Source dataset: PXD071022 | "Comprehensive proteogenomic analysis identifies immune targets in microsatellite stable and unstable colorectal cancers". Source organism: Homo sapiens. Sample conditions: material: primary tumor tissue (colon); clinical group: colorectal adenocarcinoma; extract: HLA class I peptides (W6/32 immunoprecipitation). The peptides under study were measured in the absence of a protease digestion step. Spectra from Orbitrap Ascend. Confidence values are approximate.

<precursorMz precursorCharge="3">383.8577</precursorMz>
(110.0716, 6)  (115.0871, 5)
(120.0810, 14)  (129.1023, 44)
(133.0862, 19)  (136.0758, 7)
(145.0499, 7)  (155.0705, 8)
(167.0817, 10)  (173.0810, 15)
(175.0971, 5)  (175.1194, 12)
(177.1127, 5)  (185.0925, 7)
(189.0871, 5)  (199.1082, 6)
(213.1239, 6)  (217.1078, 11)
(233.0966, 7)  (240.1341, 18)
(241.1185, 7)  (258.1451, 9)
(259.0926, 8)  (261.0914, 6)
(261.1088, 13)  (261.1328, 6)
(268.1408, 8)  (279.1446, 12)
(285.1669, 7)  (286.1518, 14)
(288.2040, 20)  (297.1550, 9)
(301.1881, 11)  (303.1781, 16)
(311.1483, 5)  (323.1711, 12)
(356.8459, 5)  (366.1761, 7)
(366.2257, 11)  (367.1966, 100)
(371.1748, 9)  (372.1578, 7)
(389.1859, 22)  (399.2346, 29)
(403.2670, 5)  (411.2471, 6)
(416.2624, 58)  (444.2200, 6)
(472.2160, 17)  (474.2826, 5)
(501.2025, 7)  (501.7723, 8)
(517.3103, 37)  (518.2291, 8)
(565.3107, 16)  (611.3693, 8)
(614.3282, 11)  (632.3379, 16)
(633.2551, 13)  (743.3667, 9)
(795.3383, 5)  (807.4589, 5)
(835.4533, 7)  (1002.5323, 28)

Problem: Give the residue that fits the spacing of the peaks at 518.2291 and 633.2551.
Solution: Spacing 115.0260 -> aspartate (D), residue mass 115.0269.

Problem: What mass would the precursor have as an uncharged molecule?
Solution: The calculation (m/z − 1.00728) × 3 returns 1148.551 Da.

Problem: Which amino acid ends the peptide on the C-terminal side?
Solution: Leucine or isoleucine (L/I)

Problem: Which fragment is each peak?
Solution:
mz,ion
288.2040,y2
416.2624,y3
517.3103,y4
632.3379,y5
258.1451,b2
389.1859,b3
518.2291,b4
633.2551,b5
399.2346,y3-NH3
614.3282,y5-H2O
743.3667,y6-H2O
240.1341,b2-H2O
241.1185,b2-NH3
371.1748,b3-H2O
372.1578,b3-NH3
501.2025,b4-NH3

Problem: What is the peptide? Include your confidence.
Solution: KEMEDTQRL (confident, 99%)

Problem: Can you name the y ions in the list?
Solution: y2, y3, y4 and y5.

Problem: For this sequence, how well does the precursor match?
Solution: With a calculated m/z of 383.8571, the error comes to +1.5 ppm.